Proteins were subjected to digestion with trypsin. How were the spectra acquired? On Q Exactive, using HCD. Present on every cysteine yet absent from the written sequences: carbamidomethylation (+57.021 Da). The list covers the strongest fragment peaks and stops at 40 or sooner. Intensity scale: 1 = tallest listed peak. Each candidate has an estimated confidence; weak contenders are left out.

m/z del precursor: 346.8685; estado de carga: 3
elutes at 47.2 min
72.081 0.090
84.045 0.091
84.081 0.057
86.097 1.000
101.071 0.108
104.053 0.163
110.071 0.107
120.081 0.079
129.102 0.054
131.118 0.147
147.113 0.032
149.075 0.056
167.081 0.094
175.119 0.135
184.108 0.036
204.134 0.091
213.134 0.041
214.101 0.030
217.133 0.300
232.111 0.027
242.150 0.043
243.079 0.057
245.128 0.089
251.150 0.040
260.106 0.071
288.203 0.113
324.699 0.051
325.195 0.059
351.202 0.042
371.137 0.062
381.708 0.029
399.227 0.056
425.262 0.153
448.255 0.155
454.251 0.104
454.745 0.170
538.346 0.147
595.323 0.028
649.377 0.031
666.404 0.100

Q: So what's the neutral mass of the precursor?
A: 1037.584 Da, found by subtracting 1.00728 from the m/z and multiplying the difference by 3.

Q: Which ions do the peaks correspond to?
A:
175.119 → y1+
288.203 → y2+
425.262 → y3+
213.134 → y3++
538.346 → y4+
666.404 → y5+
399.227 → y6++
242.150 → b2+
649.377 → y5-NH3+
325.195 → y5-NH3++
454.745 → y7-NH3++
232.111 → int(QM-CO)
251.150 → int(LH)
260.106 → int(QM)
84.045 → immonium Q-NH3
86.097 → immonium L/I
101.071 → immonium Q
104.053 → immonium M
110.071 → immonium H

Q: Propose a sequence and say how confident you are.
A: LQMQLHLR (confidence 99%)

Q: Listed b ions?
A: b2.